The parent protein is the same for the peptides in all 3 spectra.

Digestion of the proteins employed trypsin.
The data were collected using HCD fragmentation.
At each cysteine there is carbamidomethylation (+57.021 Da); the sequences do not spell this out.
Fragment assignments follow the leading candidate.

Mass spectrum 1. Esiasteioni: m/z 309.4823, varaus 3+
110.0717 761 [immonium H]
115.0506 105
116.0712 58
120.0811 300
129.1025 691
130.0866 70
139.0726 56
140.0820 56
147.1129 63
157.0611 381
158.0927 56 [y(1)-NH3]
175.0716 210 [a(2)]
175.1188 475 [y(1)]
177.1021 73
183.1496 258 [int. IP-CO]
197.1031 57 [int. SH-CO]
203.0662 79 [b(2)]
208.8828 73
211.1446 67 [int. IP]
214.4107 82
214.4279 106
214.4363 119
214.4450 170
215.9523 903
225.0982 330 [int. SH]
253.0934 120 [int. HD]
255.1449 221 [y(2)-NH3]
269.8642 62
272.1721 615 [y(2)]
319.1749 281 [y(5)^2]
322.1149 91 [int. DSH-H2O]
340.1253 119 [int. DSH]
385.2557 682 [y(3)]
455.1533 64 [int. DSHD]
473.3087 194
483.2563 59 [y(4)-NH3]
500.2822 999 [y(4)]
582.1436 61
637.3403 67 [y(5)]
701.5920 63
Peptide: SDSHDIPR
Confidence: 99%
Not ruled out: -

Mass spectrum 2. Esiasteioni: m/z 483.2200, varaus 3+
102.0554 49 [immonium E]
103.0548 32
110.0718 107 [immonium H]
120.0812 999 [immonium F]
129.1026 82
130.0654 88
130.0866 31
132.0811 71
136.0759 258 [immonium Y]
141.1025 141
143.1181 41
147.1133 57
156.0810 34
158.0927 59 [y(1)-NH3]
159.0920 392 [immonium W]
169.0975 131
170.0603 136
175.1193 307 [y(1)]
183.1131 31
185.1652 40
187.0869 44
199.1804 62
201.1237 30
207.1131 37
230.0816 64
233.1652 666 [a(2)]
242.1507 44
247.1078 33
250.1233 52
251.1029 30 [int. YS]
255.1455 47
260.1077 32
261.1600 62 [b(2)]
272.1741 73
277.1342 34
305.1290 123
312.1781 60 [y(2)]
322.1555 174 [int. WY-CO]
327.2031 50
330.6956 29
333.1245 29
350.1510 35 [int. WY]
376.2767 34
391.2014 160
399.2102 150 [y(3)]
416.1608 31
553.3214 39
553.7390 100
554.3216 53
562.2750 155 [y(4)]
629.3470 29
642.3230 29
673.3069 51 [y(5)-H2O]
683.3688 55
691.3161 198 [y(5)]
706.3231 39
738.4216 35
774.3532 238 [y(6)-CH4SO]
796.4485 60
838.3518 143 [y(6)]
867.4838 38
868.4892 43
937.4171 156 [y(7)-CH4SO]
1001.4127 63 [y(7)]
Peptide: FIWYM[Oxidation]EYSHR
Confidence: 99%
Not ruled out: -

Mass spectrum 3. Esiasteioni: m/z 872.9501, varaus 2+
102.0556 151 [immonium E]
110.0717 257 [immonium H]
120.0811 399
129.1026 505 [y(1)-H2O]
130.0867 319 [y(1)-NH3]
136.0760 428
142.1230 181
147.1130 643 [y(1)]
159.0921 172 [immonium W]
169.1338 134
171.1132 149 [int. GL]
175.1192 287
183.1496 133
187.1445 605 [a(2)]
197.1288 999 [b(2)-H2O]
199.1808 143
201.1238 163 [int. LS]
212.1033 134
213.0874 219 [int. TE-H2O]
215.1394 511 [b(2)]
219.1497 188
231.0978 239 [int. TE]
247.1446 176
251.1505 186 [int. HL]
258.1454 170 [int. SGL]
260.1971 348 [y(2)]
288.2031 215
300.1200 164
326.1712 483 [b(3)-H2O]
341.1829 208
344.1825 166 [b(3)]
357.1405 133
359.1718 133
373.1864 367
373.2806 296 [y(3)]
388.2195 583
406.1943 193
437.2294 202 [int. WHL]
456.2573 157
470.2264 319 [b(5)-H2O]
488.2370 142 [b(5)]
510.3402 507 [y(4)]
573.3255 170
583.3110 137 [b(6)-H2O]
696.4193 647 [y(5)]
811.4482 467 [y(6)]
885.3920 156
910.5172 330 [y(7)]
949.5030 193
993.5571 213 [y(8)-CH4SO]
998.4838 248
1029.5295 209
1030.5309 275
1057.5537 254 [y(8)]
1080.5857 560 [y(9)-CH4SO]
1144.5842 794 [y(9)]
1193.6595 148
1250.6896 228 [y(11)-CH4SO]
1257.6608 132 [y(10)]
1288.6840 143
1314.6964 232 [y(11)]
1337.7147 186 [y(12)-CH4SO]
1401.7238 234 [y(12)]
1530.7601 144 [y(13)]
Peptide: LTESGLSM[Oxidation]VDWHLIK
Confidence: 99%
Not ruled out: -

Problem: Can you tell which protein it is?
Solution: Heme A synthase COX15 (COX15, Q7KZN9, Homo sapiens).

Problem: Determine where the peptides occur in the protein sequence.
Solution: LTESGLSMVDWHLIK (92-106), FIWYMEYSHR (144-153), SDSHDIPR (210-217).

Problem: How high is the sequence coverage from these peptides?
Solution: They cover 8% of the protein, 33 of its 410 residues.